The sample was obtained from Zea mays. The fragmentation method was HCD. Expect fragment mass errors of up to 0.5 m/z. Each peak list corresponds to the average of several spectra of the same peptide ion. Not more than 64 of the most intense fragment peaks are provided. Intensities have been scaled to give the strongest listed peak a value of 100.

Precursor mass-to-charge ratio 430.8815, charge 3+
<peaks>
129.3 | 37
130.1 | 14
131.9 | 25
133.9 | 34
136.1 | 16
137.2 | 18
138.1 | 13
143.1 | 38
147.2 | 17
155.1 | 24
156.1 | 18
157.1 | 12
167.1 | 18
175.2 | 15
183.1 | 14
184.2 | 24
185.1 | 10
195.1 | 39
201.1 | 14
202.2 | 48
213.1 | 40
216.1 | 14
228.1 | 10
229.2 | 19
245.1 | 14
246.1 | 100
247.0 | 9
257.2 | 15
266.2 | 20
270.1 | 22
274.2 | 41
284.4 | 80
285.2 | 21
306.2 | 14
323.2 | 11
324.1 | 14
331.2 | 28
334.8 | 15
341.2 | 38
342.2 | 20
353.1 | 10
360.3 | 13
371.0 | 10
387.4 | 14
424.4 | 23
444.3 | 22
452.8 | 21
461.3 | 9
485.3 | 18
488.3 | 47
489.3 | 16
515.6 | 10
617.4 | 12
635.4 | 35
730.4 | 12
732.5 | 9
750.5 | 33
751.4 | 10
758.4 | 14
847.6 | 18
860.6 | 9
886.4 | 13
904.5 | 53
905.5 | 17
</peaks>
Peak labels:
147.2,y1+
341.2,y3+
488.3,y4+
635.4,y5+
750.5,y6+
847.6,y7+
424.4,y7++
904.5,y8+
452.8,y8++
274.2,b2+
444.3,b4+
266.2,y2-H2O+
323.2,y3-H2O+
246.1,a2+
489.3,y4+ M+1
751.4,y6+ M+1
905.5,y8+ M+1
Match: IC[+57.0215]LGPDFFGHK 0.99
Formula: C60H87N15O15S
Explained intensity: 36%
Bond coverage: 8 of 10